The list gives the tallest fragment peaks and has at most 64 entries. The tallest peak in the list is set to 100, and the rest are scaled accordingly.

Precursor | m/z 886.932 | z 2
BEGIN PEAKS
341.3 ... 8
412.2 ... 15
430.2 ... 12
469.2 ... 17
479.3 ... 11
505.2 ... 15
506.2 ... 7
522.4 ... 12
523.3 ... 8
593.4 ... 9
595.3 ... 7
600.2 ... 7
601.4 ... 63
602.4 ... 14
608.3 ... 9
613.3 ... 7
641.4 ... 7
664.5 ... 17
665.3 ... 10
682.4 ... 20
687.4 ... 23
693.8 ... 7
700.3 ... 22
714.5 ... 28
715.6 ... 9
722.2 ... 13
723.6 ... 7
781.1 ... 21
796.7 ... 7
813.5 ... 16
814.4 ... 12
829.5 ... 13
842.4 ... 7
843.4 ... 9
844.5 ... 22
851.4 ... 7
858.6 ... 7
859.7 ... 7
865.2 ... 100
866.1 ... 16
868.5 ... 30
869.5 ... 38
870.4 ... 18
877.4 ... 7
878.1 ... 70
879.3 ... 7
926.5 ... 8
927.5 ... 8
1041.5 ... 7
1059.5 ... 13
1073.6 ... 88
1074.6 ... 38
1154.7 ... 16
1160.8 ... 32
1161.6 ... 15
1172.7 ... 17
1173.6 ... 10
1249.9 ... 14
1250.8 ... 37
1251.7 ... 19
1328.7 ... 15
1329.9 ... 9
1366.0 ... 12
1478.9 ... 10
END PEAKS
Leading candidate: AGSDGGPASPFDLPSLER, 0.99
Formula: C76H117N21O28; Intensity explained: 43%; Observed mass: 1771.849 Da
Marked peaks:
  601.4 y5
  714.5 y6
  829.5 y7
  1073.6 y9
  1160.8 y10
  1328.7 y12
  722.2 y14++
  851.4 y17++
  613.3 b8
  700.3 b9
  1059.5 b12
  842.4 y17-H2O++
  595.3 b8-H2O
  682.4 b9-H2O
  926.5 b11-H2O
  1041.5 b12-H2O
  878.1 precursor-H2O++
  602.4 y5 iso1
  715.6 y6 iso1
  1074.6 y9 iso1
  1161.6 y10 iso1
  1329.9 y12 iso1

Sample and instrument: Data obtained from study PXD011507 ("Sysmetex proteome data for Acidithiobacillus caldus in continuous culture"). The sample was taken from Acidithiobacillus caldus. Conditions of this sample: strain: DSM 8584; genome: GCF_000175575.2; setting: axenic continuous culture, 38 °C; medium: Mackintosh basal salt medium with 5 mM potassium tetrathionate, pH 2.0. Proteolysis was carried out with trypsin. Acquired on LTQ Orbitrap Elite with CID. Low-resolution MS/MS; allow 0.5 m/z on fragment masses.